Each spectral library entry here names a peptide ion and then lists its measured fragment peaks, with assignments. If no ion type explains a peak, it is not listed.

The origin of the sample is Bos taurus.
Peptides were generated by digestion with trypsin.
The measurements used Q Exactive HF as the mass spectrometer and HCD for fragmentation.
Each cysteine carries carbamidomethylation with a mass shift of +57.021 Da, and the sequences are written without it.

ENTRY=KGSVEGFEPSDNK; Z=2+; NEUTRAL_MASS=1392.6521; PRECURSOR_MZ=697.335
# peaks
(261.155 : 100)(y2) (560.267 : 100)(y5)
(834.401 : 81)(b8) (1133.507 : 48)(b11)
(893.398 : 39)(y8) (147.113 : 36)(y1)
(1265.556 : 29)(y12) (244.129 : 29)(y2-17)
(689.309 : 26)(y6) (688.330 : 26)(precursor-18^2)
(1022.440 : 24)(y9) (543.243 : 24)(y5-17)
(501.266 : 21)(b5) (186.124 : 18)(b2)
(1248.541 : 16)(y12-17) (705.351 : 16)(b7)
(1247.547 : 14)(b12) (372.226 : 14)(b4)
(1018.483 : 12)(b10) (169.098 : 12)(b2-17)
(542.257 : 11)(y5-18) (376.182 : 10)(y3)
(344.228 : 10)(a4) (300.120 : 9)(internal PSD)
(273.159 : 9)(b3)
Match confidence: almost certain, 99%